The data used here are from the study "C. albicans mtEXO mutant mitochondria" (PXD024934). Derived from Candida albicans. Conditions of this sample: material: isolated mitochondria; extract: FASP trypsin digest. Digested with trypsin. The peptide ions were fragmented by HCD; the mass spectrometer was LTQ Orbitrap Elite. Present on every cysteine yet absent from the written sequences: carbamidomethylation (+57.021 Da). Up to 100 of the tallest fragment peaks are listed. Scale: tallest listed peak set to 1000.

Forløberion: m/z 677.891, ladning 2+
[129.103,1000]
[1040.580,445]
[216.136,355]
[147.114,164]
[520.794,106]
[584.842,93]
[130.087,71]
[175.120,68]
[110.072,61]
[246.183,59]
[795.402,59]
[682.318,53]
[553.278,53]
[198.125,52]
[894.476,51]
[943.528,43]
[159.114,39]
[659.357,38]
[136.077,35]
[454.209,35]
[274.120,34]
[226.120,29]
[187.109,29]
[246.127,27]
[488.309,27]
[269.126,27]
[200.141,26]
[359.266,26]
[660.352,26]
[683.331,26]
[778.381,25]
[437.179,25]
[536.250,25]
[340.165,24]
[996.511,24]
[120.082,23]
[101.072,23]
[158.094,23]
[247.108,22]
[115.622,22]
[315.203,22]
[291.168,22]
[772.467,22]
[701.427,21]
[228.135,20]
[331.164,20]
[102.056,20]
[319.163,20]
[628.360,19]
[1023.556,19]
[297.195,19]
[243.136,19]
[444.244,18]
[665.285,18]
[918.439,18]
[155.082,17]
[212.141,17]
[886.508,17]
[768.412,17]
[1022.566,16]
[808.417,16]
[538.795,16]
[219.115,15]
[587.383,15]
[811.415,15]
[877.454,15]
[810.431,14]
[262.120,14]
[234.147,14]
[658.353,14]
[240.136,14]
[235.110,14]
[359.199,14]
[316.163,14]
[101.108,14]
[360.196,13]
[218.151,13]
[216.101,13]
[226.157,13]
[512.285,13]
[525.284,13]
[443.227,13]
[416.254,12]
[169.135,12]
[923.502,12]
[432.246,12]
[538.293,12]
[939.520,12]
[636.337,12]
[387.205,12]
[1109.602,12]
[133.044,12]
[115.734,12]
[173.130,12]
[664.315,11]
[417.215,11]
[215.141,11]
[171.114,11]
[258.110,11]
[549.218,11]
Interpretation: VSKPGNANVELVK (confidence 99%)
Mods: none; Chemical formula: C59H103N17O19; Monoisotopic mass: 1353.7616 Da; Matched intensity: 58%; Cleavages seen: 12 of 12; Protein's organism: Candida albicans; Measured neutral mass: 1353.767 Da; Specificity: one end was not made by the enzyme; Residues whose order the peaks leave open: none
Assigned peaks: 147.114 is y1, 246.183 is y2, 359.266 is y3, 488.309 is y4, 587.383 is y5, 701.427 is y6, 772.467 is y7, 886.508 is y8, 943.528 is y9, 1040.580 is y10, 520.794 is y10++, 584.842 is y11++, 628.360 is y12++, 187.109 is b2, 315.203 is b3, 768.412 is b8, 996.511 is b10, 1109.602 is b11, 129.103 is y1-H2O, 130.087 is y1-NH3, 1022.566 is y10-H2O, 1023.556 is y10-NH3, 512.285 is y10-NH3++, 297.195 is b3-H2O, 159.114 is a2, 269.126 is int PGN, 340.165 is int PGNA, 454.209 is int PGNAN, 553.278 is int PGNANV, 101.108 is immonium K, 102.056 is immonium E